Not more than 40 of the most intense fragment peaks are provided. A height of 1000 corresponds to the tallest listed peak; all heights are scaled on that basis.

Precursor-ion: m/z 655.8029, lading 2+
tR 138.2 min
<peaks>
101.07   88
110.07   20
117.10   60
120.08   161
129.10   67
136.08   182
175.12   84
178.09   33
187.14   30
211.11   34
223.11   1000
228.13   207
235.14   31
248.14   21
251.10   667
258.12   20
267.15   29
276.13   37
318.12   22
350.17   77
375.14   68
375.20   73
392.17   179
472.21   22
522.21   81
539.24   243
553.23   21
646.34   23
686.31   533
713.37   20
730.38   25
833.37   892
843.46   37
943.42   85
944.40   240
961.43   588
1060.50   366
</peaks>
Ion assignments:
175.12 y1 +R
392.17 y3 +GC(+57.02)
539.24 y4 +F
686.31 y5 +F
833.37 y6 +F
961.43 y7 +Q
1060.50 y8 +V
251.10 b2 +SY
350.17 b3 +V
318.12 y2-NH3
375.14 y3-NH3
522.21 y4-NH3
944.40 y7-NH3
223.11 a2
228.13 int(VQ)
248.14 int(QF-CO)
276.13 int(QF)
375.20 int(VQF)
101.07 Imm-Q
120.08 Imm-F
136.08 Imm-Y
Rank 1: SYVQFFFGC(+57.02)R (confident, 99%)
Intensity explained: 91%
Order taken from the database: S1-Y2, G8-C9

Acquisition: The protein sample was treated with trypsin for digestion. Measurements were performed with Q Exactive Plus as the instrument.